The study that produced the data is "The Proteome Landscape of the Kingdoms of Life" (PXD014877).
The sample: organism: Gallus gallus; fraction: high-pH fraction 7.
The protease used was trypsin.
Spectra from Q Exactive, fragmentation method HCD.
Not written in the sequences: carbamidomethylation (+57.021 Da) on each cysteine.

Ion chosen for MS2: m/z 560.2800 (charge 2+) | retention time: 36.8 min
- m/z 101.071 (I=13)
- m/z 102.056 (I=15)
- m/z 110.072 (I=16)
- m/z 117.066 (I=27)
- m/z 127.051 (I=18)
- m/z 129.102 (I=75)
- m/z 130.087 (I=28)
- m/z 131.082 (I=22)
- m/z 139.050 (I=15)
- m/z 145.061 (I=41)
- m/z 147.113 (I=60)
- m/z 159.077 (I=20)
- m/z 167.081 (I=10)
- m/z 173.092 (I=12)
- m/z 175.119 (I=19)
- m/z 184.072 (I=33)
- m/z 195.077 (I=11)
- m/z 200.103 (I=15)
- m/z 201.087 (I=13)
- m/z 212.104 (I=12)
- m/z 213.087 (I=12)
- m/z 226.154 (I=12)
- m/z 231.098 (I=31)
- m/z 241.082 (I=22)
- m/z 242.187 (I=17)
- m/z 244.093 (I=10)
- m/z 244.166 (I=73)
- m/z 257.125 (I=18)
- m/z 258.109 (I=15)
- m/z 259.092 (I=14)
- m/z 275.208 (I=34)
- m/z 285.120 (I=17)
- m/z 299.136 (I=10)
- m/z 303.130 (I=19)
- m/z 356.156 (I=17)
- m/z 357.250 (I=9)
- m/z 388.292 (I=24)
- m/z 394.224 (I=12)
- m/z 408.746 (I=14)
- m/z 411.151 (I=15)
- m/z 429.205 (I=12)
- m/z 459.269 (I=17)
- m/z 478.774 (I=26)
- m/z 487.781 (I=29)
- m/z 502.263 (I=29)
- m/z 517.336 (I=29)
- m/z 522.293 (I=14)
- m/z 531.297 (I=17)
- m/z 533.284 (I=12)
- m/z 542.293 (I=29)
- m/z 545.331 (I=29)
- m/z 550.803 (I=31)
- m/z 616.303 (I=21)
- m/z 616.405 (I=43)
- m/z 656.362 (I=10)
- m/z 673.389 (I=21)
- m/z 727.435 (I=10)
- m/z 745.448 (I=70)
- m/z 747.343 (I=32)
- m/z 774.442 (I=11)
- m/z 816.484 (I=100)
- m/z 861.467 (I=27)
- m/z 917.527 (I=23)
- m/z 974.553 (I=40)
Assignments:
| m/z | ion |
|---|---|
| 101.071 | Imm-Q |
| 102.056 | a(1)+ |
| 129.102 | y(1)-H2O+ |
| 130.087 | y(1)-NH3+ |
| 147.113 | y(1)+ |
| 226.154 | y(2)-H2O+ |
| 231.098 | a(2)+ |
| 241.082 | b(2)-H2O+ |
| 244.166 | y(2)+ |
| 259.092 | b(2)+ |
| 357.250 | y(3)+ |
| 545.331 | y(5)+ |
| 656.362 | y(6)-NH3+ |
| 673.389 | y(6)+ |
| 774.442 | y(7)+ |
| 861.467 | y(8)+ |
Candidate: EESTQSTLPK
How sure: 0.99
Mods: none | Formula: C46H78N12O20 | Monoisotopic mass: 1118.5455 Da | Mass error: -0.1 ppm | Neutral mass: 1118.545 Da | Residues whose order the peaks leave open: S6-T7
Apparently also in the isolation window: GSGTAEVELKK (2+), giving b(2)+ 145.061, y(2)+ 275.208, b(4)+ 303.130, y(3)+ 388.292, y(4)+ 517.336, y(5)+ 616.405, y(6)+ 745.448, y(7)+ 816.484, y(8)+ 917.527, y(9)+ 974.553